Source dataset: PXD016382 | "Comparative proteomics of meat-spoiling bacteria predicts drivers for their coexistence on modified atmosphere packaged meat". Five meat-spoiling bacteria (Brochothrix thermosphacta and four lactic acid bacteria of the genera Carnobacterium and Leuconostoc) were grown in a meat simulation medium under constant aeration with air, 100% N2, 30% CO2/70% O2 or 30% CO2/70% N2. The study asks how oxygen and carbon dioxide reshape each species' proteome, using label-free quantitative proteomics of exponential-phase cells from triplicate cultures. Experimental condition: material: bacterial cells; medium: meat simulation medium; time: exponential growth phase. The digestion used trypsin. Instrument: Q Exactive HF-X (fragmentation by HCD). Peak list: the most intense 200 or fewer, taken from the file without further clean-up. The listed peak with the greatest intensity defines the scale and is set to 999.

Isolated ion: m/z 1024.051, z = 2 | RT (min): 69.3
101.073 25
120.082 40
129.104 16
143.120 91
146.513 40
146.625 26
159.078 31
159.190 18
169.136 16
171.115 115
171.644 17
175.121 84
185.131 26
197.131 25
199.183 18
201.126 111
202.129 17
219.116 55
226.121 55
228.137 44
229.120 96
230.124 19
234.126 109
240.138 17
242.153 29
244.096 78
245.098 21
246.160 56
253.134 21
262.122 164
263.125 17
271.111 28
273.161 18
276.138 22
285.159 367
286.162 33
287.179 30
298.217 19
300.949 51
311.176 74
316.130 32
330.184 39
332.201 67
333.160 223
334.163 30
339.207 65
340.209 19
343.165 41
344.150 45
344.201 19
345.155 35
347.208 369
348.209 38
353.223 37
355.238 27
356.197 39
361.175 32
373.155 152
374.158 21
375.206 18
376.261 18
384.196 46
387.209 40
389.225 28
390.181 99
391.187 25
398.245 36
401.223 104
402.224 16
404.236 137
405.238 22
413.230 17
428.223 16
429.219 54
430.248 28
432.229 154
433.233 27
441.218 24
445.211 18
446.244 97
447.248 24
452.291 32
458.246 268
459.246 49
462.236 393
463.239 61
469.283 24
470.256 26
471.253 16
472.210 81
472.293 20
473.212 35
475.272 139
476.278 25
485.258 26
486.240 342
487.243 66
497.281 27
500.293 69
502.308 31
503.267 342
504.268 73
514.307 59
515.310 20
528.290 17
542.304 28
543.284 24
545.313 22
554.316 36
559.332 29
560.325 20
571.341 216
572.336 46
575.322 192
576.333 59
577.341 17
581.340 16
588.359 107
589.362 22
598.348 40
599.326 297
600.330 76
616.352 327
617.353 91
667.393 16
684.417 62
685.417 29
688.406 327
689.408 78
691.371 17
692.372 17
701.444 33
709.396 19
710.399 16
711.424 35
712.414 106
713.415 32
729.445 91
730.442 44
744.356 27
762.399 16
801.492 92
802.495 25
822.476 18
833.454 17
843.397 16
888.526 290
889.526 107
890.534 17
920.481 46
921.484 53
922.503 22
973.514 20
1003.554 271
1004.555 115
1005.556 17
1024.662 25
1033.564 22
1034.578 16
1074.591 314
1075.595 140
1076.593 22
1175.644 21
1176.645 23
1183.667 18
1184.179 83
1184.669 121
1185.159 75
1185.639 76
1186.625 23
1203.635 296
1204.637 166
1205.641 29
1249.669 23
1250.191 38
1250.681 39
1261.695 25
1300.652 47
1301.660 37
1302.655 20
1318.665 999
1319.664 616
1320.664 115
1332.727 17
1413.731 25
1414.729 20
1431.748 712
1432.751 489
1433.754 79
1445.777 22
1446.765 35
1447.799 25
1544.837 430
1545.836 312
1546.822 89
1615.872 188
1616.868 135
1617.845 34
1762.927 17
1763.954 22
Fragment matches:
y_1+: 175.121
y_2+: 246.160
y_3+: 347.208
y_4+: 462.236
y_5+: 575.322
y_6+: 688.406
y_7+: 801.492
y_8+: 888.526
y_9+: 1003.554
y_10+: 1074.591
y_11+: 1203.635
y_12+: 1318.665
y_13+: 1431.748
y_14+: 1544.837
y_15+: 1615.872
b_2+: 171.115
b_3+: 285.159
b_4+: 432.229
b_5+: 503.267
b_6+: 616.352
b_9+: 973.514
y_3-NH3+: 330.184
y_4-NH3+: 445.211
y_12-H2O+: 1300.652
y_13-H2O+: 1413.731
b_5-H2O+: 485.258
b_5-NH3+: 486.240
b_6-H2O+: 598.348
b_6-NH3+: 599.326
b_7-H2O+: 711.424
b_7-NH3+: 712.414
a_2+: 143.120
a_4+: 404.236
a_5+: 475.272
a_6+: 588.359
int AL: 185.131
int SI: 201.126
int FA: 219.116
int LN: 228.137
int ID: 229.120
int NF-CO: 234.126
int NF: 262.122
int ALI: 298.217
int FAL: 332.201
int NFA: 333.160
int LNF: 375.206
int LNFA: 446.244
int LIDE: 471.253
imm F: 120.082
int SI isotope: 202.129
int ID isotope: 230.124
int NF isotope: 263.125
b_3+ isotope: 286.162
int NFA isotope: 334.163
y_3+ isotope: 348.209
a_4+ isotope: 405.238
b_4+ isotope: 433.233
int LNFA isotope: 447.248
y_4+ isotope: 463.239
a_5+ isotope: 476.278
b_5-NH3+ isotope: 487.243
b_5+ isotope: 504.268
a_6+ isotope: 589.362
b_6-NH3+ isotope: 600.330
b_6+ isotope: 617.353
y_6+ isotope: 689.408
b_7-NH3+ isotope: 713.415
y_7+ isotope: 802.495
y_8+ isotope: 889.526
y_8+ 2nd isotope: 890.534
y_9+ isotope: 1004.555
y_9+ 2nd isotope: 1005.556
y_10+ isotope: 1075.595
y_10+ 2nd isotope: 1076.593
y_11+ isotope: 1204.637
y_11+ 2nd isotope: 1205.641
y_12-H2O+ isotope: 1301.660
y_12-H2O+ 2nd isotope: 1302.655
y_12+ isotope: 1319.664
y_12+ 2nd isotope: 1320.664
y_13-H2O+ isotope: 1414.729
y_13+ isotope: 1432.751
y_13+ 2nd isotope: 1433.754
y_14+ isotope: 1545.836
y_15+ isotope: 1616.868
Suggested sequence: GLNFALIDEADSILIDTAR - 99%
Calculated mass: 2046.0633 Da; Matched intensity: 73%; Bonds covered: 17 of 18; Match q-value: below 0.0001; Precursor neutral mass: 2046.087 Da; Stretches of unproven order: G1-L2